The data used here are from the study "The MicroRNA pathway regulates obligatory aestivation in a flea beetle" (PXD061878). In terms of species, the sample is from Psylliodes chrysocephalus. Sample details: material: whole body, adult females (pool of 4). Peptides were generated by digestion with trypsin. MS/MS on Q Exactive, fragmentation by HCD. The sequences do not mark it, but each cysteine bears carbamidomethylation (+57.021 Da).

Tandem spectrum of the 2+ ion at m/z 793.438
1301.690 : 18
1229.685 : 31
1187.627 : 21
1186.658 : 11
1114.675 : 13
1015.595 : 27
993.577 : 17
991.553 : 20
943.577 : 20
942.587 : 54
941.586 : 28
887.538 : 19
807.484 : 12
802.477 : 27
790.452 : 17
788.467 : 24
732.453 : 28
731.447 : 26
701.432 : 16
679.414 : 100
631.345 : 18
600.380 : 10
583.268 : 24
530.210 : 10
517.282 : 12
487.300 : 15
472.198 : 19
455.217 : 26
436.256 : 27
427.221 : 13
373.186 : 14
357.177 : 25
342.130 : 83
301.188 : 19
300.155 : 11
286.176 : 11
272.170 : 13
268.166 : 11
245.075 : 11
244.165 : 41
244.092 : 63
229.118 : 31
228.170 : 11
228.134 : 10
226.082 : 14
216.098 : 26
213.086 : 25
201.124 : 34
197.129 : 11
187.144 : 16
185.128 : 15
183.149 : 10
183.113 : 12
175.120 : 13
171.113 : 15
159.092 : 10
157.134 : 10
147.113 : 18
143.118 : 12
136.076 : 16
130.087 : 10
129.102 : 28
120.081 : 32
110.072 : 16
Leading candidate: NEIDVQVFNLLGPK (probable)
PTMs: none | Formula: C72H116N18O22 | Calculated monoisotopic mass: 1584.8512 Da | Bonds covered: 9 of 13 | Protein match: glutamine--tRNA ligase (PSYICH_LOCUS13446, A0A9P0D3Q3) | Taxon: Psylliodes chrysocephalus | Stretches of unproven order: N1-E2, F8-L11
Peak labels:
mz,ion
120.081,Imm-F
129.102,y1-H2O
130.087,y1-NH3
147.113,y1
216.098,a2
226.082,b2-H2O
244.092,b2
244.165,y2
268.166,internal LGP
301.188,y3
357.177,b3
472.198,b4
788.467,y7
887.538,y8
1015.595,y9
1114.675,y10
1229.685,y11